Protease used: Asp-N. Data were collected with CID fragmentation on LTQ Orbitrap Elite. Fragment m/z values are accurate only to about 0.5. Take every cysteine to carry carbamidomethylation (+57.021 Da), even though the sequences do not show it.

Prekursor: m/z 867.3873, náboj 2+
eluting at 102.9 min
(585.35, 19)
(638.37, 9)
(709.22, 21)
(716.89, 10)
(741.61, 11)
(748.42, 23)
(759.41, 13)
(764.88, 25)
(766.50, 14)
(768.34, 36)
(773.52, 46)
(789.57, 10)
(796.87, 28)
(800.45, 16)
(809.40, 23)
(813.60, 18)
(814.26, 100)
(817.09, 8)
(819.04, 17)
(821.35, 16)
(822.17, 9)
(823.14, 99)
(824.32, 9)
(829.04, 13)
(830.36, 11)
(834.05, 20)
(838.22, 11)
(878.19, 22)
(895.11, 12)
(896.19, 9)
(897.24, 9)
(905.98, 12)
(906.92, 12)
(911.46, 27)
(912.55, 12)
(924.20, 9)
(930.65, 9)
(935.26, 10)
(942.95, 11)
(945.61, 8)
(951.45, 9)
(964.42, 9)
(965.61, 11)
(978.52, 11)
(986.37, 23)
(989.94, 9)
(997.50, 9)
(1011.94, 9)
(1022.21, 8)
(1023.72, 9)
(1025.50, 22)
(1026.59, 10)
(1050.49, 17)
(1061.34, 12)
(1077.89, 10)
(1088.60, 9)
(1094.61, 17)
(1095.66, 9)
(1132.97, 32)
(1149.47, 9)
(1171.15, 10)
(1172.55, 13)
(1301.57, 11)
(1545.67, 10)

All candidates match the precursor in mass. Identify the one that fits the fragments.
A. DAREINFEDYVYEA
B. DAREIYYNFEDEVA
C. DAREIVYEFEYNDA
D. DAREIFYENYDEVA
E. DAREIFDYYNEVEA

Candidate B, DAREIYYNFEDEVA.

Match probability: 0.99
Labelled peaks: y8 = 986.37; y9 = 1149.47; b5 = 585.35; b6 = 748.42; b7 = 911.46; b8 = 1025.50; b9 = 1172.55; b10 = 1301.57; b12 = 1545.67; b12 2+ = 773.52; a8 = 997.50; b13 2+ or y7 = 823.14; b7 isotope = 912.55; b8 isotope = 1026.59